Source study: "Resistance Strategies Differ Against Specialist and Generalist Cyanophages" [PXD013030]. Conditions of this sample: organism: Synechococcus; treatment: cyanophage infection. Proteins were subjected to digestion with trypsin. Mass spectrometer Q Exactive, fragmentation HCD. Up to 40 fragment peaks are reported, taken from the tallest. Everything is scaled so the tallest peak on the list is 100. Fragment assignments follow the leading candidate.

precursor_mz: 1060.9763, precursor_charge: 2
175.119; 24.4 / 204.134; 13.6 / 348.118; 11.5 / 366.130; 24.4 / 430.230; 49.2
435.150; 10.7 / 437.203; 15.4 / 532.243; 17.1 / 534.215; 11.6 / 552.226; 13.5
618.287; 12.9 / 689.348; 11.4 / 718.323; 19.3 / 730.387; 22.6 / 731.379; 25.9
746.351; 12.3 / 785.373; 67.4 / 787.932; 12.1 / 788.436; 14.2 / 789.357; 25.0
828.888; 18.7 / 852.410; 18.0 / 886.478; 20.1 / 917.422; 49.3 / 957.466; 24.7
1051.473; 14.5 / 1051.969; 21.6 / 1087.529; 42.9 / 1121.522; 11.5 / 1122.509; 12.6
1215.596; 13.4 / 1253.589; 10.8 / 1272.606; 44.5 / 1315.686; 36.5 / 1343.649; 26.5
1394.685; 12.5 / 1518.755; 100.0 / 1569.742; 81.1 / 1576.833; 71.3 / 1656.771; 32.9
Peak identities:
  175.119 y1 +R
  532.243 y4 +NQD
  718.323 y5 +W
  789.357 y6 +A
  917.422 y8 +GA
  1087.529 y10 +GL
  1215.596 y11 +Q
  1272.606 y12 +G
  1343.649 y13 +A
  1569.742 y15 +PE
  785.373 y15^2
  1656.771 y16 +S
  828.888 y16^2
  366.130 b3 +YSD
  552.226 b5 +VS
  348.118 b3-H2O
  534.215 b5-H2O
  1051.969 p-H2O^2
Matches:
#1 YSDVSPEAGQGLGAAWNQDR (prob. 90%)
Modified residues: none; Chemical formula: C90H133N27O33; Mass error: -8.4 ppm; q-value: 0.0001; Neutral mass: 2119.938 Da; Residues the ladder does not order: Y1-D3, P6-E7, G11-L12, G13-A14, N17-D19